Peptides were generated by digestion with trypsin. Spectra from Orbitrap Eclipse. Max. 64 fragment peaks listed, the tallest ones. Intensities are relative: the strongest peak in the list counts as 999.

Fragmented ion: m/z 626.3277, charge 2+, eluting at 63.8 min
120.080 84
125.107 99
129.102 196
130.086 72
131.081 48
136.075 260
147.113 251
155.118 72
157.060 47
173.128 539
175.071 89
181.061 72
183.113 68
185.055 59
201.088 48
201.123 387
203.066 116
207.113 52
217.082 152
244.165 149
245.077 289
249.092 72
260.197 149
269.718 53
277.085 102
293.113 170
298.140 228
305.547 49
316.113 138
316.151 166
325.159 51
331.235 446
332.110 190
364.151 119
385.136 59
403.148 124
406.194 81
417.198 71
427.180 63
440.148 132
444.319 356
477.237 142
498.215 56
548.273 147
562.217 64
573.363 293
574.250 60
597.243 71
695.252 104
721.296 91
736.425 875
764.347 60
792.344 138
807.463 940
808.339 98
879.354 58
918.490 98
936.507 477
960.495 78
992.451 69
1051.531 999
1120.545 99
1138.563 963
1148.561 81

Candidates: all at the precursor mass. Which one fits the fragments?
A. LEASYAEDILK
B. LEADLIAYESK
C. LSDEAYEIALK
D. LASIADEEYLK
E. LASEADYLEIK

Selected: C, LSDEAYEIALK.

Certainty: 0.99
Assigned peaks: 147.113 y1 +K, 260.197 y2 +L, 331.235 y3 +A, 444.319 y4 +I, 573.363 y5 +E, 736.425 y6 +Y, 807.463 y7 +A, 936.507 y8 +E, 1051.531 y9 +D, 1138.563 y10 +S, 201.123 b2 +LS, 316.151 b3 +D, 808.339 b7, 992.451 b9 +IA, 129.102 y1-H2O, 130.086 y1-NH3, 918.490 y8-H2O, 1120.545 y10-H2O, 183.113 b2-H2O, 298.140 b3-H2O, 427.180 b4-H2O, 498.215 b5-H2O, 173.128 a2, 175.071 internal SD-CO, 185.055 internal SD-H2O, 201.088 internal EA, 203.066 internal SD, 217.082 internal DE-CO, 245.077 internal DE, 293.113 internal YE, 316.113 internal DEA, 332.110 internal SDE, 364.151 internal EAY, 403.148 internal SDEA, 477.237 internal AYEI, 136.075 imm(Y)